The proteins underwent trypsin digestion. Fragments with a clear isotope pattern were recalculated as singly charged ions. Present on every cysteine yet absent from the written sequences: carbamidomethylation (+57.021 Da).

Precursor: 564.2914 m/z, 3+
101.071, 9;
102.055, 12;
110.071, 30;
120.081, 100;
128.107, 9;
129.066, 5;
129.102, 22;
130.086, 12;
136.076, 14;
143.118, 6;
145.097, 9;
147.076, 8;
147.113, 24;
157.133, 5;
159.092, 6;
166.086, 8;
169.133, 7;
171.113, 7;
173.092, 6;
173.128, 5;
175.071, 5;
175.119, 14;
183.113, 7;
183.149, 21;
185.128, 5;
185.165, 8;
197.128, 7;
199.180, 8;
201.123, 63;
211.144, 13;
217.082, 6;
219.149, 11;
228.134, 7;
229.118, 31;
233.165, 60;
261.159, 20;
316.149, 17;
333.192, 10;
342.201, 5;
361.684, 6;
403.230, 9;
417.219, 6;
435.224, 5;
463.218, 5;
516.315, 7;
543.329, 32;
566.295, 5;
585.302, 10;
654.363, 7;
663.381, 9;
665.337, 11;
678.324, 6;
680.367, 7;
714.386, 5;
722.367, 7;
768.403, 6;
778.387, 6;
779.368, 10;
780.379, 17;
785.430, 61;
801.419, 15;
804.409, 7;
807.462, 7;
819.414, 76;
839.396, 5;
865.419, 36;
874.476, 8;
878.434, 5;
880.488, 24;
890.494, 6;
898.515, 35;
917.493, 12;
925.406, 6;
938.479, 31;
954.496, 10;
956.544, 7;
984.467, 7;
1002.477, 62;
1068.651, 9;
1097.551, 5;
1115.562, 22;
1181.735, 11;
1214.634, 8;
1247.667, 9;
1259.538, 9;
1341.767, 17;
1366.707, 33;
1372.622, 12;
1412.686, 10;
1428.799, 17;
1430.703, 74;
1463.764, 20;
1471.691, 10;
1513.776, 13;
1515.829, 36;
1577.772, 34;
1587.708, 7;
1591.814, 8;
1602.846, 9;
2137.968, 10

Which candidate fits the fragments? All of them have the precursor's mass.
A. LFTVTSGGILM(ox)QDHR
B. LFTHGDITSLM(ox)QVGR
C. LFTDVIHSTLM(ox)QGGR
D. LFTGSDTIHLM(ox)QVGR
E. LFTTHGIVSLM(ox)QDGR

C (LFTDVIHSTLM(ox)QGGR). The b and y ion matches total 5 for A, 5 for B, 11 for C, 5 for D and 5 for E.

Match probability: 0.99
Fragment ions: {"175.119": "y1", "417.219": "y4", "778.387": "y7", "865.419": "y8", "1002.477": "y9", "1115.562": "y10", "1214.634": "y11", "665.337": "y12++", "1430.703": "y13", "1577.772": "y14", "261.159": "b2", "714.386": "y7-CH4SO", "801.419": "y8-CH4SO", "938.479": "y9-CH4SO", "984.467": "y9-H2O", "1097.551": "y10-H2O", "1366.707": "y13-CH4SO", "1412.686": "y13-H2O", "1513.776": "y14-CH4SO", "780.379": "y14-H2O++", "233.165": "a2", "316.149": "int. TDV", "463.218": "int. FTDV", "101.071": "Q immonium", "110.071": "H immonium", "120.081": "F immonium"}